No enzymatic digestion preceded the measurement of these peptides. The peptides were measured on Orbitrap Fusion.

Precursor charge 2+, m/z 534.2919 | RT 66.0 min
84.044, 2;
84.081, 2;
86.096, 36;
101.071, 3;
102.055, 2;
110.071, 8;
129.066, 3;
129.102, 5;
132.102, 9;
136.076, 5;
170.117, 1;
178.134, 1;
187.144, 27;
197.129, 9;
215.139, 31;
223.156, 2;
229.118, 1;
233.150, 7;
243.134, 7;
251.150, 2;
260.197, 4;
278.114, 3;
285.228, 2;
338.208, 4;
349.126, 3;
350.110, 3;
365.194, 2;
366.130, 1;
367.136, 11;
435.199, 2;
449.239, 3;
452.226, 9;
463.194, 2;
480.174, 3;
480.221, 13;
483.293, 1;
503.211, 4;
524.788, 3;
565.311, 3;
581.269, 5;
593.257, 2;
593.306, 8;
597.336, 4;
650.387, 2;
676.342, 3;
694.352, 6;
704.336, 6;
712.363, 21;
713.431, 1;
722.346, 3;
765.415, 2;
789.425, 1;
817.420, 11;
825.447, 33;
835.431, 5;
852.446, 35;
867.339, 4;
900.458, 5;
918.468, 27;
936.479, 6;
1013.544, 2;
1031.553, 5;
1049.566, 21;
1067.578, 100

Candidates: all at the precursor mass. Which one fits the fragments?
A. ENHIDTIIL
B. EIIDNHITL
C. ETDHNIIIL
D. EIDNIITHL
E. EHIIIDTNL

B, i.e. EIIDNHITL. Matched b and y ions per candidate: 2 for A, 10 for B, 2 for C, 5 for D and 2 for E.

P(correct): 99%
Peak annotations: y1+ = 132.102, y2+ = 233.150, y4+ = 483.293, y5+ = 597.336, y6+ = 712.363, y7+ = 825.447, b2+ = 243.134, b6+ = 722.346, b7+ = 835.431, b8+ = 936.479, y6-H2O+ = 694.352, b3-H2O+ = 338.208, b6-H2O+ = 704.336, b7-H2O+ = 817.420, b8-H2O+ = 918.468, a1+ = 102.055, a2+ = 215.139, prec+ = 1067.578, internal HI-CO = 223.156, internal ID = 229.118, internal HI = 251.150, internal NHI = 365.194, internal DNH = 367.136, internal IDNH = 480.221, E-H2O immonium = 84.044, L/I immonium = 86.096, H immonium = 110.071